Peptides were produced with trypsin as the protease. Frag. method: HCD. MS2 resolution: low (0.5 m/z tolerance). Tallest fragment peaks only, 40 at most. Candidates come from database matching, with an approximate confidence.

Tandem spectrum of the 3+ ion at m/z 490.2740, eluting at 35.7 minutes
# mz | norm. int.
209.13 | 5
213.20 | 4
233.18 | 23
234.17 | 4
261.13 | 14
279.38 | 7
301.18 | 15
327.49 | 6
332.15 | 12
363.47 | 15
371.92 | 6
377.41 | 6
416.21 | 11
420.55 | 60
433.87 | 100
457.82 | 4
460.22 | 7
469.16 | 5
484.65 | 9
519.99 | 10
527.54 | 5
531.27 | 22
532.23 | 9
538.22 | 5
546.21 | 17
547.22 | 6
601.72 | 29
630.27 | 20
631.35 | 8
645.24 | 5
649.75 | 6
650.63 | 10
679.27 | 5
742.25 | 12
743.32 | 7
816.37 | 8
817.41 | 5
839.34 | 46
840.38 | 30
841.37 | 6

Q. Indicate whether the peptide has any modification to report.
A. No.

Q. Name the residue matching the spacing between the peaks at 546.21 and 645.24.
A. The gap comes to 99.03. The residue that fits is valine (V), residue mass 99.07.

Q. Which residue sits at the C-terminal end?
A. It is arginine (R).

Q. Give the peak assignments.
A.
* 371.92 = y6++
* 420.55 = y7++
* 433.87 = y11+++
* 519.99 = y9++
* 546.21 = y4
* 547.22 = y4 13C
* 601.72 = y10++
* 630.27 = b6
* 631.35 = b6 13C
* 645.24 = y5
* 649.75 = y11++
* 742.25 = y6
* 743.32 = y6 13C
* 839.34 = y7
* 840.38 = y7 13C

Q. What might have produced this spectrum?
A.
  GIPYAKPPVGQWR, 99%

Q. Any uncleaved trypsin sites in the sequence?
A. No.

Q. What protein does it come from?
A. Para-nitrobenzyl esterase (pnbA, P37967), residues 26 to 38.

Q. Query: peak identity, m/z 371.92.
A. m/z 371.92 is due to y6++, that is, the last 6 residues (PVGQWR), charge 2+.

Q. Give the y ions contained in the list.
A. y4, y5, y6, y7, y9, y10 and y11.